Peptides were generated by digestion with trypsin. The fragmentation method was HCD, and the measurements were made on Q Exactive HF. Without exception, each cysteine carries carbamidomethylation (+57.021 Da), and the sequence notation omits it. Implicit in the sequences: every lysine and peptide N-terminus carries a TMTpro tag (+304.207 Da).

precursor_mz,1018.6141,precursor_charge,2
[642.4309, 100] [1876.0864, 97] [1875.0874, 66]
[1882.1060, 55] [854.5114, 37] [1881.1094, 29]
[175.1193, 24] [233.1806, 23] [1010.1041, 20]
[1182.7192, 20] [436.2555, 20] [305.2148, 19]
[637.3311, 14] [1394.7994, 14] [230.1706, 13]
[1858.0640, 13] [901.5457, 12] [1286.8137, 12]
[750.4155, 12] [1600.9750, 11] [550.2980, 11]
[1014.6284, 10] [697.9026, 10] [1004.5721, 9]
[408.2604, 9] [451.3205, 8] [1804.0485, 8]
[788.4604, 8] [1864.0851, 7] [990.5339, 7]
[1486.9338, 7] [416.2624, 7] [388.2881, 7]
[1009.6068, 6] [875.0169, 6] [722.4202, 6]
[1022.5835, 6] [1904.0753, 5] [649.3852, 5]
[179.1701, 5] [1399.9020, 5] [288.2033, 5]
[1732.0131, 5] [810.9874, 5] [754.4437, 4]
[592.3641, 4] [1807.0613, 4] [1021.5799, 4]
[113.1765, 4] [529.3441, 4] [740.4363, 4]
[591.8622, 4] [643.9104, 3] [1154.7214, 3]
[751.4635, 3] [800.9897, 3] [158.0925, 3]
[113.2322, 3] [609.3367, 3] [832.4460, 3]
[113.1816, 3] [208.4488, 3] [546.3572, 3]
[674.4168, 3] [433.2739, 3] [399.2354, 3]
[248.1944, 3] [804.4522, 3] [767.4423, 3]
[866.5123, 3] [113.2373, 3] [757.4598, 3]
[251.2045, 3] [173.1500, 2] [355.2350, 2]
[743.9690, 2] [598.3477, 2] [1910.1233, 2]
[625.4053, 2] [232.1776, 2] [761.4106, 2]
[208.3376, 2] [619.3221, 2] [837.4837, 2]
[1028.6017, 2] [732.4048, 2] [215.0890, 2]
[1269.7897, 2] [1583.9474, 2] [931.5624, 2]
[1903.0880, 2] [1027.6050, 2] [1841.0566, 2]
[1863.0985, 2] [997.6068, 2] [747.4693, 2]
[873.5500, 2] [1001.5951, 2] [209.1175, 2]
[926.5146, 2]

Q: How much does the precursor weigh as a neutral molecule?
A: (m/z − 1.00728) × 2 = 2035.214 Da.

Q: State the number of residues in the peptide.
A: 12 residues in total.

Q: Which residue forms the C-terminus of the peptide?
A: Residue: arginine (R).

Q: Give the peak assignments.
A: 175.1193 is y1 +R, 288.2033 is y2 +L, 416.2624 is y3 +Q, 529.3441 is y4 +I, 642.4309 is y5 +L, 757.4598 is y6 +D, 854.5114 is y7 +P, 1286.8137 is y8 +K, 643.9104 is y8++, 1399.9020 is y9 +I, 1486.9338 is y10 +S, 743.9690 is y10++, 1600.9750 is y11 +N, 800.9897 is y11++, 436.2555 is b1 +M, 550.2980 is b2 +N, 637.3311 is b3 +S, 750.4155 is b4 +I, 1182.7192 is b5 +K, 1394.7994 is b7 +PD, 697.9026 is b7++, 754.4437 is b8++ +L, 810.9874 is b9++ +I, 875.0169 is b10++ +Q, 931.5624 is b11++ +L, 158.0925 is y1-NH3, 399.2354 is y3-NH3, 625.4053 is y5-NH3, 740.4363 is y6-NH3, 837.4837 is y7-NH3, 1269.7897 is y8-NH3, 1583.9474 is y11-NH3, 619.3221 is b3-H2O, 732.4048 is b4-H2O, 1732.0131 is b10-NH3, 408.2604 is a1, 609.3367 is a3, 722.4202 is a4, 1154.7214 is a5, 1009.6068 is prec-H2O++, 1010.1041 is prec-NH3++, 355.2350 is internal-LIQ, 747.4693 is internal-NSIK, 305.2148 is intact tag

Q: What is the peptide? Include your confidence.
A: MNSIKPDLIQLR
Confidence in the match: confident